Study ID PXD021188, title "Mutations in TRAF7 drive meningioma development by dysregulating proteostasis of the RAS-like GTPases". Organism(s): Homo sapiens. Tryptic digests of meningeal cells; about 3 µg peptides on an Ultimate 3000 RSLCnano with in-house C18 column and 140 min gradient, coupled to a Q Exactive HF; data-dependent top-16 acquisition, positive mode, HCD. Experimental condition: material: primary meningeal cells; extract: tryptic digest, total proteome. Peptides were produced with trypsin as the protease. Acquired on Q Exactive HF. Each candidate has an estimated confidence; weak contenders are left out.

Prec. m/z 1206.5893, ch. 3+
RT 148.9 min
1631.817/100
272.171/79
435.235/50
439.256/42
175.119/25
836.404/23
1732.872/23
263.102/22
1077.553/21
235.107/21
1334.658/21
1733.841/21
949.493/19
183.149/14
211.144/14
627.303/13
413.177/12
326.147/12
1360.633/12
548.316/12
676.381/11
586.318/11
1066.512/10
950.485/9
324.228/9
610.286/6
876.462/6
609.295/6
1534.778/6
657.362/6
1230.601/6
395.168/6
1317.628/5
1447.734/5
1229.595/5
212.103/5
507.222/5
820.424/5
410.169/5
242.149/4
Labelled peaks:
175.12  y1
272.17  y2
435.24  y3
548.32  y4
676.38  y5
836.40  y6
949.49  y7
1077.55  y8
1334.66  y10
1447.73  y11
1534.78  y12
1631.82  y13
1732.87  y14
263.10  b2
410.17  b3
507.22  b4
1066.51  b9
1229.60  b10
1360.63  b11
1317.63  y10-NH3
235.11  a2
183.15  PL-CO internal
211.14  PL internal
212.10  PN internal
242.15  LQ internal
324.23  PLL internal
326.15  PNN internal
413.18  PNNS internal
439.26  PLLD internal
657.36  PLLDFA internal
1230.60  b10 iso1
Ranked matches:
* DFFPLLDFAYMPNNSLTPSLQEQLC(cam)QLYPR [near certain]
Modifications: carbamidomethylation on C25
Formula: C166H245N39O48S2
Mass error: +2.5 ppm
Explained intensity: 88%
Protein: Transmembrane protein 214 (TMEM214, Q6NUQ4)
Taxon: Homo sapiens
Order not fixed by the main ion series: D1-F2, L5-A9, P12-L16, Q21-E22